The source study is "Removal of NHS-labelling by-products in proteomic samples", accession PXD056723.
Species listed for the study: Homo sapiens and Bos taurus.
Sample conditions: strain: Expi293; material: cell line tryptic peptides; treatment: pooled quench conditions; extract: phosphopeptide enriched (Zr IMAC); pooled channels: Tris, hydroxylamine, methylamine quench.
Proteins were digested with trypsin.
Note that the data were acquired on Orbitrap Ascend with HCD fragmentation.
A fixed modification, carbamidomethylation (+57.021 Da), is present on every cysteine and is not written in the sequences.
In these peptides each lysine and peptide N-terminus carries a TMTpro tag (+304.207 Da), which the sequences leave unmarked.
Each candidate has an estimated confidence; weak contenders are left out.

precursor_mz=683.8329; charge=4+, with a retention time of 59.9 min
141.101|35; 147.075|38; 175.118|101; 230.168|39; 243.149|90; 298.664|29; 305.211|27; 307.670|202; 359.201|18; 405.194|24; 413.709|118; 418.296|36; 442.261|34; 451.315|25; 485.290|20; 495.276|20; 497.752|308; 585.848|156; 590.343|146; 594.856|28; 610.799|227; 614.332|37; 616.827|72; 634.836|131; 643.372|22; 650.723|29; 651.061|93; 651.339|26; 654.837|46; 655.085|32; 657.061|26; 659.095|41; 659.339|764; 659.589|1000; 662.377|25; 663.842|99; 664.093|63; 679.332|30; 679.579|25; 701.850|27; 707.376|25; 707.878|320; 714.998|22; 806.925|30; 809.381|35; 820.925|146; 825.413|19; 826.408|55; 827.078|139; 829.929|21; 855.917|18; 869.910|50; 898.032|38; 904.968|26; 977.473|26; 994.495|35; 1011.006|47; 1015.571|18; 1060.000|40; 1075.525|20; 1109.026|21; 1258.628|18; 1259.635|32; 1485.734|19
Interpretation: LGDLGGGSRDLS[+79.9663]PEPAPDEGPRR
How sure: 90%
Modifications: phosphorylation on S12
Formula: C105[13C]7H184N33[15N]2O42P
Precursor mass error: -8.3 ppm
Matched intensity: 75%
Bond coverage: 9 of 22
Protein: Bromo adjacent homology domain-containing 1 protein (BAHD1, Q8TBE0)
Protein positions: 173-195
Measured neutral mass: 2731.302 Da
Residues the ladder does not order: G2-D3, L4-D10, L11-S12, P13-E14, P15-A16, P17-D18, G20-R22
Ions assigned:
175.12: y1+
243.15: y4++
298.66: y5-H2O++
305.21: whole tag
307.67: y5++
405.19: y7-NH3++
413.71: y7++
418.30: b1+
485.29: y4+
497.75: y9++
590.34: b3+
610.80: y11++
614.33: y5+
616.83: b10++
659.34: prec-H3PO4++++
659.59: prec-H3PO4++++ isotope
679.33: prec-H2O++++
679.58: prec-NH3++++
701.85: y13-H3PO4++
707.88: b12-H3PO4++
715.00: y20+++
809.38: y7-NH3+
820.93: b14-H3PO4++
826.41: y7+
869.91: b14++
904.97: b16-H3PO4++
977.47: y9-NH3+
994.50: y9+
1011.01: b18-H3PO4++
1060.00: b18++
1075.53: b19-H3PO4++
1109.03: y22-H3PO4++